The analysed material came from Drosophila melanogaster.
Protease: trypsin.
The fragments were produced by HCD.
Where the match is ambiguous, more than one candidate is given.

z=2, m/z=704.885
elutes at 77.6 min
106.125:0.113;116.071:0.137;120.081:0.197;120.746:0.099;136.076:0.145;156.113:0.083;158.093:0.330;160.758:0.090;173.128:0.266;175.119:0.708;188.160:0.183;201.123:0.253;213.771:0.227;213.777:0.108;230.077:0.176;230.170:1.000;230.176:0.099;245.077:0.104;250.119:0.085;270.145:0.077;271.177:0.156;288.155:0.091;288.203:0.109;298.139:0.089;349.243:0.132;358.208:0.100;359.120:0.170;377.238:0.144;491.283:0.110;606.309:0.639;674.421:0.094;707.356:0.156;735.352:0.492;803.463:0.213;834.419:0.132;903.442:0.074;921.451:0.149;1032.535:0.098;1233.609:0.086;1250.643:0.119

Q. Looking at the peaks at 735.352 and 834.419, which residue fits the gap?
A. Gap of 99.067 observed, consistent with residue mass 99.068 for valine (V).

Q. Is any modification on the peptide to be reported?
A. Yes. What should be reported: a TMT 6/10/11-plex tag on the N-terminus.

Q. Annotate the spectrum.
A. 230.170 is cleaved tag; 175.119 is y1; 606.309 is b3; 735.352 is b4; 158.093 is y1-NH3; 173.128 is internal SL-CO; 201.123 is internal SL; 803.463 is y7; 120.081 is immonium F; 230.077 is internal ND; 359.120 is internal NDE; 271.177 is y2-NH3; 707.356 is a4; 921.451 is b6; 377.238 is b1; 349.243 is a1; 834.419 is b5; 491.283 is b2; 288.203 is y2; 245.077 is internal DE; 358.208 is y3-NH3; 1032.535 is y9; 674.421 is y6; 288.155 is internal SLS; 270.145 is internal SLS-H2O; 903.442 is b6-H2O

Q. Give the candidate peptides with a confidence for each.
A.
- [+229.1629]-FNDEVSLSLR | very high

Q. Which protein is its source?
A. AT22034p (La, Q8T8V5), residues 328 to 337.

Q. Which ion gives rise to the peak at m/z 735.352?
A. For m/z 735.352, the assignment is b4: the first 4 residues (FNDE), charge 1+.

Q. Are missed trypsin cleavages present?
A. None.